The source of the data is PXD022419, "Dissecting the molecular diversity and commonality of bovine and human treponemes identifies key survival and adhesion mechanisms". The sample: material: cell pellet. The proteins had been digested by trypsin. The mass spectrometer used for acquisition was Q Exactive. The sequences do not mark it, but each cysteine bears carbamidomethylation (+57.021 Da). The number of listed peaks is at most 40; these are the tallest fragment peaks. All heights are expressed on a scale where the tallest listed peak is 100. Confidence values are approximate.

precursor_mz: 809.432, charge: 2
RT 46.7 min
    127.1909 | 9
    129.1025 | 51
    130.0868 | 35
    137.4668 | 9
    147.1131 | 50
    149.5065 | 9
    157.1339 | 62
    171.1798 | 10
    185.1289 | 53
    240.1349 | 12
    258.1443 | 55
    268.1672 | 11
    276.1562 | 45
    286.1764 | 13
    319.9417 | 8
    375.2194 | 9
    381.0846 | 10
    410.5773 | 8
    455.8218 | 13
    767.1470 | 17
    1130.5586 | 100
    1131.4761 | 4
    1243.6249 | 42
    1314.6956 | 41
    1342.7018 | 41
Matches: {"ALTMALDREELVEK": "probable"}
PTMs: none
Matched intensity: 79%
Bonds covered: 6 of 13
Source protein: Solute-binding protein family 5 domain-containing protein (HMPREF9195_01266, A0AA87NS15)
Peak labels:
129.10 y1-H2O
130.09 y1-NH3
147.11 y1
157.13 a2
185.13 b2
258.14 y2-H2O
268.17 b3-H2O
276.16 y2
286.18 b3
375.22 y3
1130.56 b10
1243.62 b11
1342.70 b12